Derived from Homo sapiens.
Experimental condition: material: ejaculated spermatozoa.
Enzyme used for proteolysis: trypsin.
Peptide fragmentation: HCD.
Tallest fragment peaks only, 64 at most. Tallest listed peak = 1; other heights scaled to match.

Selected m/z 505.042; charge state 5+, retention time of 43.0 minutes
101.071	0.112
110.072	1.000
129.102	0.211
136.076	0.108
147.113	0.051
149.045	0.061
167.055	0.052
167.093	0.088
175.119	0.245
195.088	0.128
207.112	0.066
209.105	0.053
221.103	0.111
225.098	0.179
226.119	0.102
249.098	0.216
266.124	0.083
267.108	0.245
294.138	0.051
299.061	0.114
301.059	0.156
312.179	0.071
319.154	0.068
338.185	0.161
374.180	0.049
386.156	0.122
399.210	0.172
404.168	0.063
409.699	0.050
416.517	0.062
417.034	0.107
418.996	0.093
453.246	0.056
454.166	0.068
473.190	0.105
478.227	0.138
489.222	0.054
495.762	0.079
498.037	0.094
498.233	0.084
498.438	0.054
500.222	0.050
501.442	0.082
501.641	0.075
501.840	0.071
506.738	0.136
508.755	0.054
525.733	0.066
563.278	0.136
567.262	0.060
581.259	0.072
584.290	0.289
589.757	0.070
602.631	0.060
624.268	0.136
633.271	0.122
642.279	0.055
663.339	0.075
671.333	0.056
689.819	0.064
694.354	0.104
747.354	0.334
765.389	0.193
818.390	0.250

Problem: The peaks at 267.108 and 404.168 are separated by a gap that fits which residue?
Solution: Difference 137.060, in line with histidine (H) (residue mass 137.059).

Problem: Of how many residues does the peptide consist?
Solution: 22 amino acid residues.

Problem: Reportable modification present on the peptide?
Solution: The answer is no.

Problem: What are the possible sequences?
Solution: EHHSPQSHQQSLLGHAYGQSHR
ID confidence: near certain

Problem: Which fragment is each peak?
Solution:
  175.119 y1
  312.179 y2
  399.210 y3
  584.290 y5
  747.354 y6
  374.180 y6²⁺
  818.390 y7
  409.699 y7²⁺
  478.227 y8²⁺
  319.154 y8³⁺
  506.738 y9²⁺
  563.278 y10²⁺
  663.339 y12²⁺
  602.631 y16³⁺
  267.108 b2
  404.168 b3
  642.279 b11²⁺
  567.262 y5-NH3
  249.098 b2-H2O
  386.156 b3-H2O
  473.190 b4-H2O
  525.733 b9-H2O²⁺
  589.757 b10-H2O²⁺
  633.271 b11-H2O²⁺
  689.819 b12-H2O²⁺
  501.442 precursor-H2O⁵⁺
  501.641 precursor-NH3⁵⁺
  167.093 int GH-CO
  195.088 int GH
  209.105 int HA
  225.098 int HS
  226.119 int PQ
  266.124 int HQ
  101.071 immonium Q
  110.072 immonium H
  136.076 immonium Y
  501.840 precursor-NH3⁵⁺ 13C